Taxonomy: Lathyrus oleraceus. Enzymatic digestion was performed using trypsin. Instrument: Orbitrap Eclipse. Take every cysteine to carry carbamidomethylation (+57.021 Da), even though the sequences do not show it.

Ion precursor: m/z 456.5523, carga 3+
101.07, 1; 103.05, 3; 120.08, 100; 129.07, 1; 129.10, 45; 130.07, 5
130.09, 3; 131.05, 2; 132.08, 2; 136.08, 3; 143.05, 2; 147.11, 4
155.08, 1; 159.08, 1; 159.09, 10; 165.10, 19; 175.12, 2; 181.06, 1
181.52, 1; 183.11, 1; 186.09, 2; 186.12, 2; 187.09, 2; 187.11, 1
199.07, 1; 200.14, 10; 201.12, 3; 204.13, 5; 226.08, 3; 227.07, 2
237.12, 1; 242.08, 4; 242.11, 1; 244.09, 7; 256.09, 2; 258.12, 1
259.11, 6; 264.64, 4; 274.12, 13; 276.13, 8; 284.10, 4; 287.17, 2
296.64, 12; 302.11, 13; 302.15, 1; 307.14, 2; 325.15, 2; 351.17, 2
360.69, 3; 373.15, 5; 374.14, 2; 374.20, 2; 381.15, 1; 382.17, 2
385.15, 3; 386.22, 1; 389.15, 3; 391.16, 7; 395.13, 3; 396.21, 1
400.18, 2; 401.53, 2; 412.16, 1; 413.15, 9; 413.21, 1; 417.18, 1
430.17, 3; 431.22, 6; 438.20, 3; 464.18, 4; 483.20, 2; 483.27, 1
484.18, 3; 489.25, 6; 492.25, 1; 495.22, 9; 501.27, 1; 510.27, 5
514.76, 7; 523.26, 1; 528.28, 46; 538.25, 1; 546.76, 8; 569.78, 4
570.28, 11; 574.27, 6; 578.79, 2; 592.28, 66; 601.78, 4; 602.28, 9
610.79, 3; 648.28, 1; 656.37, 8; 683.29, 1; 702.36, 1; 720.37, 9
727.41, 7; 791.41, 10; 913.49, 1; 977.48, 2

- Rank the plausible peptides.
  FQDWAKPGSM(+15.99)GK (confidence 99%)

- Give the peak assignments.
  imm F = 120.08, y6 = 592.28, y6-CH4SO = 528.28, y1-H2O = 129.10, int. DW-CO = 274.12, int. DW = 302.11, y6²⁺ = 296.64, y8 = 791.41, int. AK = 200.14, imm W = 159.09, y5 = 495.22, y7 = 720.37, y10²⁺ = 546.76, b2 = 276.13, y7-CH4SO = 656.37, y8-CH4SO = 727.41, y10-CH4SO²⁺ = 514.76, b3 = 391.16, int. QD = 244.09, y6-H2O = 574.27, b2-NH3 = 259.11, y9²⁺ = 489.25, y5-CH4SO = 431.22, y2 = 204.13, b3-H2O = 373.15, y6-CH4SO²⁺ = 264.64, y11-H2O²⁺ = 601.78, y1 = 147.11, y7²⁺ = 360.69, int. PGSM(+15.99) = 389.15, y11²⁺ = 610.79, int. QDW = 430.17, y1-NH3 = 130.09, y4 = 438.20, y2-H2O = 186.12, b3-NH3 = 374.14, y4-CH4SO = 374.20, y9 = 977.48, y3 = 351.17, y11-CH4SO²⁺ = 578.79, y3-CH4SO = 287.17, y7-H2O = 702.36, int. WAK = 386.22, y9-CH4SO = 913.49, int. PG = 155.08, y8²⁺ = 396.21, imm Q = 101.07, b2-H2O = 258.12, y2-NH3 = 187.11, y10-NH3²⁺ = 538.25, b5 = 648.28

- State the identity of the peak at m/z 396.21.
  The signal at m/z 396.21 is annotated y8²⁺: the last 8 residues (AKPGSMGK), charge 2+.

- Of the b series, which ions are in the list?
  b2, b3 and b5.